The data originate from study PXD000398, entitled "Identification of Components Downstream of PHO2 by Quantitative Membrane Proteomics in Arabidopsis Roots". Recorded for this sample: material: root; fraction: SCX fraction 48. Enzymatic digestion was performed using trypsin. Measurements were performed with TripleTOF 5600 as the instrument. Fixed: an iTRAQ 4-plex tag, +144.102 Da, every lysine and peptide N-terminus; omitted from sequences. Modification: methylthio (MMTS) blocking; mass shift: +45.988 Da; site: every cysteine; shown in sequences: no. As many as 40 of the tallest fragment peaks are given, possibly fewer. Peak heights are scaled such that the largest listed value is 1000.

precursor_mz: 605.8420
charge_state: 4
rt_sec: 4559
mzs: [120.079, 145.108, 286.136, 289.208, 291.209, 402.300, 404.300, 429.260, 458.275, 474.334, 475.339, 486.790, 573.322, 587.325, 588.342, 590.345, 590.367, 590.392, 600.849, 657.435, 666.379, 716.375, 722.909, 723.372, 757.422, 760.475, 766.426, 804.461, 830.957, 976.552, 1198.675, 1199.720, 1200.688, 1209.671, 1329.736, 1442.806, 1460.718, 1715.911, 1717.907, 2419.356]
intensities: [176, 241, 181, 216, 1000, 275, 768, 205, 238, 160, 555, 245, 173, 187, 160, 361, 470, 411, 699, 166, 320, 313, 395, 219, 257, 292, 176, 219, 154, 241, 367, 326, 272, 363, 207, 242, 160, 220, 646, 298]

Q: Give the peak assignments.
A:
404.30 y2
458.28 b5 2+
475.34 y3
486.79 b6 2+
590.37 y4
600.85 b8 2+
716.38 y12-NH3 2+
722.91 b10 2+
757.42 b11-H2O 2+
760.48 y6
766.43 b11 2+
830.96 b12 2+
976.55 y8
1200.69 b8
1717.91 b13

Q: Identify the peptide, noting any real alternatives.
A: IKQEQGLDMISEGLDALK, probability 0.99

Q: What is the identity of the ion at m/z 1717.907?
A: For m/z 1717.907, the assignment is b13: the first 13 residues (IKQEQGLDMISEG), charge 1+.

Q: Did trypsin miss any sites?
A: 1, located after K2.

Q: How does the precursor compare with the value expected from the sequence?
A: That is an error of +1.3 ppm, since the calculated m/z is 605.8412.

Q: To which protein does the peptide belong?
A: Syntaxin-71 (SYP71, Q9SF29), residues 176 to 193.